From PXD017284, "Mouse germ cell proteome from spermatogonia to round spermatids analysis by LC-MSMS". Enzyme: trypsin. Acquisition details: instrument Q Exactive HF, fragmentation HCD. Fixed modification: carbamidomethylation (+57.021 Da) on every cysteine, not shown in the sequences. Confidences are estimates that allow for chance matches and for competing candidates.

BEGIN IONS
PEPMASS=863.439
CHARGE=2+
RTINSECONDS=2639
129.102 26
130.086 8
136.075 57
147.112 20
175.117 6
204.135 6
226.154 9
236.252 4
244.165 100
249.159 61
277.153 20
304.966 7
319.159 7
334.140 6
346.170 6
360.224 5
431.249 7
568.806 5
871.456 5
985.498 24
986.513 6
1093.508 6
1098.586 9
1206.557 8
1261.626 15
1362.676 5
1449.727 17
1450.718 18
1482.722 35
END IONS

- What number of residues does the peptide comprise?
  Its length is 14 residues.

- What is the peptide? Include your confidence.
  YISTYINVQERDPK, 99%

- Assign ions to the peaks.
  129.102 (y1-H2O+), 130.086 (y1-NH3+), 136.075 (imm(Y)), 147.112 (y1+), 226.154 (y2-H2O+), 244.165 (y2+), 249.159 (a2+), 277.153 (b2+), 871.456 (y7+), 985.498 (y8+), 1098.586 (y9+), 1449.727 (y12+), 1450.718 (y12+ isotope), 1482.722 (b12+)

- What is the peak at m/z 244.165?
  You are looking at y2+ at m/z 244.165, which corresponds to the last 2 residues (PK), charge 1+.

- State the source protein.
  E3 SUMO-protein ligase RanBP2 (Ranbp2, Q9ERU9), residues 48 to 61.

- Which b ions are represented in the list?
  b2 and b12.